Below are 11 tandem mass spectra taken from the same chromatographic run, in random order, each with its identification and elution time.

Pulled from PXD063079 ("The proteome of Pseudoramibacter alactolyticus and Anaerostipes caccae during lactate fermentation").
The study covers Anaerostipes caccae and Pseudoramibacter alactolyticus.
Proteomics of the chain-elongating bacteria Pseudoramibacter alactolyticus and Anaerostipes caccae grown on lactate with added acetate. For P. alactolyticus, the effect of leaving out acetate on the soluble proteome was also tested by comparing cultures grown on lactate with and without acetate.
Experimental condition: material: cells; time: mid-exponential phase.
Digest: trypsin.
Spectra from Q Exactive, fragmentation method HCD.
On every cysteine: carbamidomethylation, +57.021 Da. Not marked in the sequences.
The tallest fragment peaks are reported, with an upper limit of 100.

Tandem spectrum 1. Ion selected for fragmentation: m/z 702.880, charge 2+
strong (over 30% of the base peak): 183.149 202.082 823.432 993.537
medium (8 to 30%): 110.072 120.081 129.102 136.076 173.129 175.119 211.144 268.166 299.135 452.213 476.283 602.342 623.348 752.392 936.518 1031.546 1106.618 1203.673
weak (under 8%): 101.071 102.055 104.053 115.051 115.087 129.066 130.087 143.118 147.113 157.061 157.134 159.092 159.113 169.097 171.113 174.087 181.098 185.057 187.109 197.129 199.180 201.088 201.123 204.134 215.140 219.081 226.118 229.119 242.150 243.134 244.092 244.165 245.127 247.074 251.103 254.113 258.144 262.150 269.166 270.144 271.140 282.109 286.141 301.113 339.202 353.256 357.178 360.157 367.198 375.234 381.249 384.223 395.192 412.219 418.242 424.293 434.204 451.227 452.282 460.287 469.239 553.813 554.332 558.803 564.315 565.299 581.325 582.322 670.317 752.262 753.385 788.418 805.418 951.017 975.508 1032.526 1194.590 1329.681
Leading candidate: SNPLGLAEFTLSR, secure
Identified fragments:
mz,ion
993.54,y9
823.43,y7
183.15,int. PL-CO
202.08,b2
752.39,y6
602.34,y11++
1106.62,y10
268.17,int. PLG
211.14,int. PL
1203.67,y11
936.52,y8
623.35,y5
299.14,b3
173.13,int. LS-CO
175.12,y1
120.08,Imm-F
452.21,b5-NH3
476.28,y4
271.14,a3
381.25,int. PLGL
384.22,a4
185.06,b2-NH3
201.12,int. LS
395.19,b4-NH3
171.11,int. LG
282.11,b3-NH3
262.15,y2
102.06,Imm-E
242.15,int. GLA
215.14,int. TL
143.12,int. LG-CO
582.32,b6
245.13,y2-NH3
375.23,y3
565.30,b6-NH3
412.22,b4
451.23,b5-H2O
469.24,b5
174.09,a2
581.33,int. PLGLAE
201.09,int. AE
197.13,int. TL-H2O
564.32,b6-H2O
805.42,y7-H2O
554.33,a6
553.81,y10++
RT: 50.7 min

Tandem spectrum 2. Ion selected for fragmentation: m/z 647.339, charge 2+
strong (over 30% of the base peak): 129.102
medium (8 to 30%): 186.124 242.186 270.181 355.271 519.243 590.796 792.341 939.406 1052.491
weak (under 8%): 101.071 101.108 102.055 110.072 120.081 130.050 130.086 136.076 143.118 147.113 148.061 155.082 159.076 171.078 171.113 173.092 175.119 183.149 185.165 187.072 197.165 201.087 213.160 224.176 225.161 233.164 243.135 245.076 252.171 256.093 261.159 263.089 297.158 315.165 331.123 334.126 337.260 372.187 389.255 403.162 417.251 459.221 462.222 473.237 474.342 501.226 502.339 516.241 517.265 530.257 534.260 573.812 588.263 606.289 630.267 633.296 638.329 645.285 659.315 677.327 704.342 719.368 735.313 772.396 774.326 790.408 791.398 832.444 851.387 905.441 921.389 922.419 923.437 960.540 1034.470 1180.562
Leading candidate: IKLFGSEGKADE, secure
Identified fragments:
mz,ion
1052.49,y10
939.41,y9
242.19,b2
792.34,y8
355.27,b3
590.80,y11++
519.24,y5
186.12,int. GK
337.26,b3-H2O
462.22,y4
735.31,y7
148.06,y1
573.81,b11++
120.08,Imm-F
263.09,y2
389.26,int. KLF
233.16,int. LF-CO
774.33,y8-H2O
1034.47,y10-H2O
225.16,b2-NH3
102.06,Imm-E
224.18,b2-H2O
921.39,y9-H2O
261.16,int. LF
315.17,int. EGK
101.11,Imm-K
960.54,b9
331.12,int. GSEG
297.16,int. EGK-H2O
502.34,b4
187.07,int. EG
501.23,y5-H2O
630.27,y6-H2O
474.34,a4
159.08,int. EG-CO
832.44,b8
245.08,y2-H2O
638.33,parent-H2O++
372.19,int. GKAD
130.05,y1-H2O
334.13,y3
RT: 21.3 min

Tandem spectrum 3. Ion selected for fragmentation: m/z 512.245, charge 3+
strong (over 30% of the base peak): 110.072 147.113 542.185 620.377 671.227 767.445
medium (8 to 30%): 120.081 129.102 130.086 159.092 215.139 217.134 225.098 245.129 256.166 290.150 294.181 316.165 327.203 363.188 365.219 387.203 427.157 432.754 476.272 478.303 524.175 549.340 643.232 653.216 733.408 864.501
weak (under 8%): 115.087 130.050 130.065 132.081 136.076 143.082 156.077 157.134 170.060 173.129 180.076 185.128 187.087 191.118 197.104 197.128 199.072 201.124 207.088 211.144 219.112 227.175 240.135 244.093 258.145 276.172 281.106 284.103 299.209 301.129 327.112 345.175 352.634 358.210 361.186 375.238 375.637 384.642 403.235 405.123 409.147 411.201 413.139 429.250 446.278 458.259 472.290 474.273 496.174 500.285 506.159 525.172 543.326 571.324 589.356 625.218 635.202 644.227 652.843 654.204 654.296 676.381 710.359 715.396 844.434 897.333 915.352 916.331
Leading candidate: HSSDDEPFAALAFK, secure
Identified fragments:
mz,ion
671.23,b6
542.19,b5
620.38,y6
110.07,Imm-H
767.45,y7
147.11,y1
294.18,y2
549.34,y5
217.13,int. PF-CO
120.08,Imm-F
225.10,b2
653.22,b6-H2O
365.22,y3
432.75,y8++
256.17,int. AAL
129.10,y1-H2O
864.50,y8
478.30,y4
427.16,b4
524.18,b5-H2O
643.23,a6
130.09,y1-NH3
245.13,int. PF
327.20,int. AALA
316.17,int. PFA
387.20,int. PFAA
290.15,int. FAA
185.13,int. AL
500.29,int. PFAAL
219.11,int. FA
915.35,b8
191.12,int. FA-CO
571.32,int. PFAALA
403.24,int. FAAL
384.64,b7++
405.12,int. SSDD
197.10,a2
115.09,int. AA-CO
207.09,b2-H2O
276.17,y2-H2O
409.15,b4-H2O
327.11,b6-H2O++
143.08,int. AA
157.13,int. AL-CO
375.64,b7-H2O++
897.33,b8-H2O
Further peaks fit a co-eluting peptide: ELWNEEGSILSEK, 3+, precursor 511.92. Ions: y3 363.19, y4 476.27, y5 589.36, y7 733.41
RT: 40.5 min

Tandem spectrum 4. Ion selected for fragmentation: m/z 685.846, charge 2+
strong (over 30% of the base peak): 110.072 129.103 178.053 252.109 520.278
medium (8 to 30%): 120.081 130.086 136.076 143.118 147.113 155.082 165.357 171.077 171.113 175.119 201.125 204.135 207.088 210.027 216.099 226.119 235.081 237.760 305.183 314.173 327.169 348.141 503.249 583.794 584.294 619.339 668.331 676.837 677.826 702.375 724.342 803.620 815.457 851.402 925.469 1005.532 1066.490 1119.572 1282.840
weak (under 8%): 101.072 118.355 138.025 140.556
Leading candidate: HNNWSIVTNTGK, secure
Identified fragments:
mz,ion
110.07,Imm-H
129.10,y1-H2O
520.28,y5
252.11,b2
204.14,y2
305.18,y3
619.34,y6
147.11,y1
1119.57,y10
851.40,b7
1005.53,y9
676.84,parent-H2O++
201.13,int. SI
348.14,b3-H2O
1066.49,b9
235.08,b2-NH3
216.10,int. TN
503.25,y5-NH3
130.09,y1-NH3
RT: 20.8 min

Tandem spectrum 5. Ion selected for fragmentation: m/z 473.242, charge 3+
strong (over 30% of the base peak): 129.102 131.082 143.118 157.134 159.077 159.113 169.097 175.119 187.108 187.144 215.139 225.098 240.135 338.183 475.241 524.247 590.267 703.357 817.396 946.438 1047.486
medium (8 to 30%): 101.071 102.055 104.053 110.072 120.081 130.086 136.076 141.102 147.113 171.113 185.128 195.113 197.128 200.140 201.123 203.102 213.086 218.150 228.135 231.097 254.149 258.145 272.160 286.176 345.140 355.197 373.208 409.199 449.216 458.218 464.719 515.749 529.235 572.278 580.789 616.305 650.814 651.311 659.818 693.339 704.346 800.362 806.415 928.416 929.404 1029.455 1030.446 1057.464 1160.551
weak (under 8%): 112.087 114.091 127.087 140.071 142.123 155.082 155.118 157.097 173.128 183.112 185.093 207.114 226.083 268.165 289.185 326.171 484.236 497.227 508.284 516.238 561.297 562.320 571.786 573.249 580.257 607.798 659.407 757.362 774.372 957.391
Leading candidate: VSALTENLDHYR, secure
Identified fragments:
mz,ion
475.24,y3
1047.49,y8
817.40,y6
159.11,a2
157.13,int. AL-CO
524.25,y8++
946.44,y7
187.14,int. LT-CO
590.27,y4
187.11,b2
169.10,b2-H2O
703.36,y5
159.08,int. SA
175.12,y1
338.18,y2
131.08,int. SA-CO
215.14,int. LT
240.14,b3-H2O
110.07,Imm-H
580.79,y9++
185.13,int. AL
136.08,Imm-Y
231.10,int. TE
203.10,int. TE-CO
464.72,y7-H2O++
572.28,y9-NH3++
102.06,Imm-E
272.16,int. SAL
200.14,int. NL-CO
197.13,int. LT-H2O
659.82,y11++
254.15,int. SAL-H2O
345.14,int. TEN
258.15,b3
409.20,y6++
929.40,y7-NH3
651.31,y11-NH3++
228.14,int. NL
800.36,y6-NH3
458.22,y3-NH3
616.31,y10++
213.09,int. TE-H2O
286.18,int. ALT
650.81,y11-H2O++
373.21,int. SALT
268.17,int. ALT-H2O
607.80,y10-NH3++
112.09,Imm-R-NH3
573.25,y4-NH3
571.79,y9-H2O++
RT: 25.2 min

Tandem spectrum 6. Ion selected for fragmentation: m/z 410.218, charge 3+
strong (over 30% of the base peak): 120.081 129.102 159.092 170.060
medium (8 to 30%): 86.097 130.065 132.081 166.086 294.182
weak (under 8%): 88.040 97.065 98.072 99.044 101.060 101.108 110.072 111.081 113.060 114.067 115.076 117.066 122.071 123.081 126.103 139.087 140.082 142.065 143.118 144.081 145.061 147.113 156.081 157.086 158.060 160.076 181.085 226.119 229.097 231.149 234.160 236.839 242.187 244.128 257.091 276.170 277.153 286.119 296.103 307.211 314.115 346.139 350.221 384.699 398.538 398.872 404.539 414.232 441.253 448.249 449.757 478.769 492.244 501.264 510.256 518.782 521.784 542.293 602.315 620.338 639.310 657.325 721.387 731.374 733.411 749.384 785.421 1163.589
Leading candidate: WSGLKDTFKF, secure
Identified fragments:
mz,ion
120.08,Imm-F
159.09,Imm-W
86.10,Imm-L/I
166.09,y1
294.18,y2
276.17,y2-H2O
657.33,y5
521.78,y9++
492.24,int. KDTF
542.29,y4
101.11,Imm-K
441.25,y3
277.15,y2-NH3
785.42,y6
384.70,y6-NH3++
88.04,Imm-D
449.76,y7++
404.54,parent-NH3+++
639.31,y5-H2O
RT: 41.0 min

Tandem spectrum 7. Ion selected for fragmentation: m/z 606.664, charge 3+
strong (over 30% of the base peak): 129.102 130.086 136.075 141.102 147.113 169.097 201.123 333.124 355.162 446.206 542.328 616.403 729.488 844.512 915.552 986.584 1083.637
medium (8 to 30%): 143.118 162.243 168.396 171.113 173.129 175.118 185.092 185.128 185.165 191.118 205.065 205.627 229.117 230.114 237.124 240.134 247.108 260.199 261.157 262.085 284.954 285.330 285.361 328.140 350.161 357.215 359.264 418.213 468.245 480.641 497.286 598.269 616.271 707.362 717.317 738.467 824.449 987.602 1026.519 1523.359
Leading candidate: M[+15.9949]GGALSTTPAADLGSIVIK, secure
Identified fragments:
mz,ion
616.40,y6
1083.64,y11
542.33,y11++
915.55,y9
844.51,y8
355.16,int. PAAD
986.58,y10
129.10,y1-H2O
169.10,int. PA
729.49,y7
446.21,b5
333.12,b4
147.11,y1
201.12,int. LS
141.10,int. PA-CO
130.09,y1-NH3
418.21,a5
357.22,int. GSIV
717.32,b8-H2O
262.09,b3
260.20,y2
240.13,int. PAA
616.27,b7-H2O
359.26,y3
468.25,int. PAADL
185.13,int. AL
173.13,int. LS-CO
171.11,int. LG
229.12,int. DL
205.07,b2
143.12,int. LG-CO
RT: 48.9 min

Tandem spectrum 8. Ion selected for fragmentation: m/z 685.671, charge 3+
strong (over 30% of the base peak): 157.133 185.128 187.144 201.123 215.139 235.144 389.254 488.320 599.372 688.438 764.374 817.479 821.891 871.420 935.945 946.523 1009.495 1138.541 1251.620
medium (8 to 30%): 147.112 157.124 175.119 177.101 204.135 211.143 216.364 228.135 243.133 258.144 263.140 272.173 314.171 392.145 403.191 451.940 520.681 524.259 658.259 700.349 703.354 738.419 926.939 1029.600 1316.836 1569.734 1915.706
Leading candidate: AIEVDEFLEEVARDYEK, secure
Identified fragments:
mz,ion
157.13,a2
1138.54,y9
935.95,y15++
821.89,y13++
871.42,y14++
185.13,b2
1009.50,y8
215.14,int. IE-CO
1251.62,y10
764.37,y12++
926.94,y15-H2O++
147.11,y1
314.17,b3
243.13,int. IE
392.15,int. DEF
258.14,y2-H2O
RT: 63.9 min

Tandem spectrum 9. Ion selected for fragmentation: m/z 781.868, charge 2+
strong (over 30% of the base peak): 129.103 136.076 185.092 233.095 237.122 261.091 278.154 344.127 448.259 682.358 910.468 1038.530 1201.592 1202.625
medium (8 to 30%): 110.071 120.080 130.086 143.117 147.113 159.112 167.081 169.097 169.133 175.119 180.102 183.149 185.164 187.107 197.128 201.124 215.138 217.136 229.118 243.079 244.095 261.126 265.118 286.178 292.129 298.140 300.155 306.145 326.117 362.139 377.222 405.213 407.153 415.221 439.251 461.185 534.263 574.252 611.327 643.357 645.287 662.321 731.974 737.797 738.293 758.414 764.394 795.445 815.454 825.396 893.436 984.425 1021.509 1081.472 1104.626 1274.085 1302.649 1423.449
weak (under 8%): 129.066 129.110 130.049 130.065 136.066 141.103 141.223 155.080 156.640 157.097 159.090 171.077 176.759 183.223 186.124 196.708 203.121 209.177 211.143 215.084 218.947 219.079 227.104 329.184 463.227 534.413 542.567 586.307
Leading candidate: EMTYQDIAYAVMK, secure
Identified fragments:
mz,ion
136.08,Imm-Y
910.47,y8
233.10,a2
344.13,b3-H2O
1038.53,y9
1201.59,y10
682.36,y6
278.15,y2
237.12,int. TY-CO
129.10,y1-H2O
261.09,b2
448.26,y4
611.33,y5
261.13,y2-NH3
1021.51,y9-NH3
795.45,y7
147.11,y1
1302.65,y11
377.22,y3
229.12,int. DI
265.12,int. TY
306.15,int. AYA
362.14,b3
243.08,b2-H2O
407.15,int. YQD
201.12,int. DI-CO
130.09,y1-NH3
893.44,y8-NH3
405.21,int. AYAV
292.13,int. YQ
300.16,int. DIA
RT: 51.5 min

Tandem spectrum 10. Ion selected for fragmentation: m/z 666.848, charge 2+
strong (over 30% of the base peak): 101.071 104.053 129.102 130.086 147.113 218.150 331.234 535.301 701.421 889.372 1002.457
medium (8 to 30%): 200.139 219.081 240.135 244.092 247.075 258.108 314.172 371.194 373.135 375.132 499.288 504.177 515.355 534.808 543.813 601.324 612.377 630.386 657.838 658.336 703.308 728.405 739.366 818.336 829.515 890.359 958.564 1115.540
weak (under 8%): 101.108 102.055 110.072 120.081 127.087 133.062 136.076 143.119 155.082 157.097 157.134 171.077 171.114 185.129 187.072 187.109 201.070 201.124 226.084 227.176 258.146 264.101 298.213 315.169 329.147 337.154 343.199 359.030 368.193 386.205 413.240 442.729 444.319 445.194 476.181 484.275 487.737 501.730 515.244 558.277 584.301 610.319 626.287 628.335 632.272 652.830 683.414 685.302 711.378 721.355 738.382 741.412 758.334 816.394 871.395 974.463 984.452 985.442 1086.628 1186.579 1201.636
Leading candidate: MDQEKADAILAK, secure
Identified fragments:
mz,ion
129.10,y1-H2O
218.15,y2
147.11,y1
1002.46,b9
331.23,y3
130.09,y1-NH3
535.30,y10-NH3++
101.07,Imm-Q
701.42,y7
889.37,b8
104.05,Imm-M
829.52,y8
601.32,y11++
958.56,y9
375.13,b3
534.81,y10-H2O++
258.11,int. QE
504.18,b4
200.14,y2-H2O
818.34,b7
247.08,b2
630.39,y6
1115.54,b10
371.19,int. ADAI
543.81,y10++
515.36,y5
658.34,parent-NH3++
244.09,int. DQ
703.31,b6
373.14,int. DQE
657.84,parent-H2O++
612.38,y6-H2O
219.08,a2
240.14,int. EK-H2O
1201.64,y11
444.32,y4
1186.58,b11
445.19,b8++
984.45,b9-H2O
683.41,y7-H2O
201.12,y2-NH3
974.46,a9
157.13,int. AI-CO
185.13,int. AI
501.73,b9++
632.27,b5
476.18,a4
258.15,int. EK
227.18,int. IL
101.11,Imm-K
102.06,Imm-E
685.30,b6-H2O
298.21,int. AIL
368.19,int. QEK-H2O
187.07,int. AD
315.17,int. KAD
413.24,int. DAIL
386.21,int. QEK
558.28,b10++
RT: 19.0 min

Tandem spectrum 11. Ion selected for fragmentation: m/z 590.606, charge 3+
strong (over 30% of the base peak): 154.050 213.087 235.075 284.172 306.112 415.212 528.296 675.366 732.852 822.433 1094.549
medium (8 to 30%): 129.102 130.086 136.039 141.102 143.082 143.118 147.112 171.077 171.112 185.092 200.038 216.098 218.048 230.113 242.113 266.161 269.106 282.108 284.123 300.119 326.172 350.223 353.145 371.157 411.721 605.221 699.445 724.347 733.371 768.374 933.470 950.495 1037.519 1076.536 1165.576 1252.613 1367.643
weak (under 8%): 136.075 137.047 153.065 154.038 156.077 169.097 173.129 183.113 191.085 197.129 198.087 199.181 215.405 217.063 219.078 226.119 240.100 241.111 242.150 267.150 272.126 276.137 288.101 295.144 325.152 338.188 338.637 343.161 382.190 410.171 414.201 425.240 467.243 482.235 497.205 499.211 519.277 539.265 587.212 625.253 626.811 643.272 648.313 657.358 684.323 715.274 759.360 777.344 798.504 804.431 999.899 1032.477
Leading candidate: SM[+15.9949]APDSAGSQFFIMHK, secure
Identified fragments:
mz,ion
235.08,b2
822.43,y6
284.17,y2
732.85,y13++
415.21,y3
675.37,y5
1094.55,y9
306.11,b3
213.09,int. PD
528.30,y4
300.12,int. PDS
1367.64,y12
1252.61,y11
171.08,b2-CH4SO
768.37,y14++
269.11,int. MH
129.10,y1-H2O
242.11,b3-CH4SO
266.16,y2-H2O
1037.52,y8
1165.58,y10
371.16,int. APDS
933.47,y7-NH3
185.09,int. PD-CO
284.12,int. APD
950.50,y7
147.11,y1
141.10,int. AP-CO
216.10,int. SQ
411.72,y6++
282.11,int. PDS-H2O
605.22,b6
1076.54,y9-H2O
130.09,y1-NH3
169.10,int. AP
759.36,y14-H2O++
288.10,b3-H2O
587.21,b6-H2O
295.14,int. FF
191.09,int. M[+15.9949]A-CO
684.32,y12++
338.19,y5++
626.81,y11++
715.27,b8-H2O
219.08,int. M[+15.9949]A
276.14,int. QF
198.09,int. SQ-H2O
217.06,b2-H2O
267.15,int. FF-CO
382.19,int. IMH
539.27,y9-NH3++
241.11,int. MH-CO
RT: 33.0 min